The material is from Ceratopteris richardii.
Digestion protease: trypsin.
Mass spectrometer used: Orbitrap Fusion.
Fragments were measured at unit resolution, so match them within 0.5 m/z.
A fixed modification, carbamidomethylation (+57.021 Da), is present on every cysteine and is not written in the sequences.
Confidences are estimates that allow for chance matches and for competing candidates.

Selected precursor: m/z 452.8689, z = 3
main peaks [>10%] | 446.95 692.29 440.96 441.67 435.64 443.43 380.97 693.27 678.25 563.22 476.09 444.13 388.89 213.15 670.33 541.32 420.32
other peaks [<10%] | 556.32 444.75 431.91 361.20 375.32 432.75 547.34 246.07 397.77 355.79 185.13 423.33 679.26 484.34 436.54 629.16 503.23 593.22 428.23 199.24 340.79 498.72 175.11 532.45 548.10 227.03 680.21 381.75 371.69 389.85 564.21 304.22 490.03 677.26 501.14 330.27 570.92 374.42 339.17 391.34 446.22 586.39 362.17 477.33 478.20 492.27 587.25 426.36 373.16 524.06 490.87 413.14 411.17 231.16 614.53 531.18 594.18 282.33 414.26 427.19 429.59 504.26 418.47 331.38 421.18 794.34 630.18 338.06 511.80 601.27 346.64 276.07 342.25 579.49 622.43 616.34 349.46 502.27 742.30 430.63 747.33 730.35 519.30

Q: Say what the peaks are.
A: y1 at 175.11 | y2 at 246.07 | y3 at 361.20 | b8²⁺ at 440.96 | precursor-H2O³⁺ at 446.95 | y4 at 476.09 | b10-H2O²⁺ at 547.34 | b10²⁺ at 556.32 | y5 at 563.22 | y5 M+1 at 564.21 | y6 at 677.26 | b7 at 794.34

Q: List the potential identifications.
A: TPHTGWNSDDAR (prob. 0.99)